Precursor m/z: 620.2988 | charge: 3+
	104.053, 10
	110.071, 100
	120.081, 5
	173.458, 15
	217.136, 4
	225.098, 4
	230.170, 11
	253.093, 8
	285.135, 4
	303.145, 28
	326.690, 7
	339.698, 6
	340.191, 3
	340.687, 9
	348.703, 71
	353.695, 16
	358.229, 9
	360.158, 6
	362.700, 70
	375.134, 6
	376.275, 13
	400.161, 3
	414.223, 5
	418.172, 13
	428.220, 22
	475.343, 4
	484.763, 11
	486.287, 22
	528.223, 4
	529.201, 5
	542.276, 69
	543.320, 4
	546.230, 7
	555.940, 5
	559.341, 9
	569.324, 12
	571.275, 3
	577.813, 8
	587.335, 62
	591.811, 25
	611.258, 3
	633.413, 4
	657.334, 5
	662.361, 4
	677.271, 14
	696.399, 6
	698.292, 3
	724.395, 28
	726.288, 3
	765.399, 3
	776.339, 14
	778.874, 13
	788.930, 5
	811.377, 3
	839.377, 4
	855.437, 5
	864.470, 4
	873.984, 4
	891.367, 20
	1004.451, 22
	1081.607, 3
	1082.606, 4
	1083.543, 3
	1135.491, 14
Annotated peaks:
| m/z | ion |
|---|---|
| 303.145 | y2 +HF |
| 418.172 | y3 +D |
| 546.230 | y4 +Q |
| 677.271 | y5 +M |
| 776.339 | y6 +V |
| 891.367 | y7 +D |
| 1004.451 | y8 +L |
| 1135.491 | y9 +M |
| 358.229 | b1 +(+229.16)-Q |
| 486.287 | b2 +Q |
| 587.335 | b3 +T |
| 724.395 | b4 +H |
| 362.700 | b4²⁺ |
| 855.437 | b5 +M |
| 428.220 | b5²⁺ |
| 484.763 | b6²⁺ +L |
| 1083.543 | b7 +D |
| 542.276 | b7²⁺ |
| 591.811 | b8²⁺ +V |
| 657.334 | b9²⁺ +M |
| 778.874 | b11²⁺ +QD |
| 285.135 | y2-H2O |
| 400.161 | y3-H2O |
| 528.223 | y4-H2O |
| 529.201 | y4-NH3 |
| 569.324 | b3-H2O |
| 353.695 | b4-H2O²⁺ |
| 559.341 | a3 |
| 696.399 | a4 |
| 225.098 | DH-CO internal |
| 253.093 | DH internal |
| 360.158 | MLD internal |
| 375.134 | MQD internal |
| 104.053 | M immonium |
| 110.071 | H immonium |
| 120.081 | F immonium |
| 230.170 | intact tag |
Candidate: (+229.16)-QQTHMLDVMQDHF
Chance of being right: 99%
Also possible: none found
Molecular formula: C77[13C]4H124N21[15N]O24S2
Precursor error: +2.2 ppm
Backbone bonds with an ion: 11 of 12
Organism: Homo sapiens

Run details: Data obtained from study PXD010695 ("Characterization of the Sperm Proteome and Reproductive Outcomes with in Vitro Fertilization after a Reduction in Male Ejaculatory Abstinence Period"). The material is from Homo sapiens. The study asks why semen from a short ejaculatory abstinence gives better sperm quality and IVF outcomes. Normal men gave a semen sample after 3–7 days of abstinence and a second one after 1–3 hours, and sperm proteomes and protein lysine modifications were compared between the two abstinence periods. Sample conditions: material: sperm from semen; clinical group: normal. Digestion: trypsin. Spectra were acquired by HCD fragmentation; the instrument was Orbitrap Fusion.